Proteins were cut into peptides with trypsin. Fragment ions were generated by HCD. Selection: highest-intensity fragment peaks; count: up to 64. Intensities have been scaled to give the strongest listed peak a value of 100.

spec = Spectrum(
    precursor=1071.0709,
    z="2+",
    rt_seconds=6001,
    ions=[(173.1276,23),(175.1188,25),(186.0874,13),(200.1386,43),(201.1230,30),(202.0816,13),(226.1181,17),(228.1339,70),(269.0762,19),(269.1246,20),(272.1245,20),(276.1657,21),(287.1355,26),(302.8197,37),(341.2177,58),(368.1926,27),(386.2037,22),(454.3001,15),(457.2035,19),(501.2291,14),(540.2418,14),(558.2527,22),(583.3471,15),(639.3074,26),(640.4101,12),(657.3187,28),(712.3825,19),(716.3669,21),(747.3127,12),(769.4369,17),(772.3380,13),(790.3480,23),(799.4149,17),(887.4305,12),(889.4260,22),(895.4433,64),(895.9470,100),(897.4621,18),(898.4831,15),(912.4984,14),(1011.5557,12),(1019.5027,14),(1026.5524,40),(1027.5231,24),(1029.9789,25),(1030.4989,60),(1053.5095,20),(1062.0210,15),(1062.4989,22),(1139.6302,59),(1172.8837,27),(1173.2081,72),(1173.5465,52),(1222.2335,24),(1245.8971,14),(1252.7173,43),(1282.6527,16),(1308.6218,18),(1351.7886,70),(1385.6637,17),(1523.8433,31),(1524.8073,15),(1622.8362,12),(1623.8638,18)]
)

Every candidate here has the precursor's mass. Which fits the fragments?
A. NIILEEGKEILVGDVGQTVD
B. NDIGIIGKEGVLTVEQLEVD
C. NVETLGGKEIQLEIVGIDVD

The answer is A. Matching the b and y ions to the spectrum gives 12 for A, 0 for B and 3 for C.

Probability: 99%
Peak assignments: 200.1386 -> a2, 228.1339 -> b2, 269.1246 -> internal GQT-H2O, 272.1245 -> internal VGD, 287.1355 -> internal GQT, 341.2177 -> b3, 386.2037 -> internal VGQT, 454.3001 -> b4, 501.2291 -> y5-H2O, 583.3471 -> b5, 712.3825 -> b6, 772.3380 -> y8-H2O, 790.3480 -> y8, 889.4260 -> y9, 1026.5524 -> b9, 1139.6302 -> b10, 1252.7173 -> b11, 1351.7886 -> b12, 1523.8433 -> b14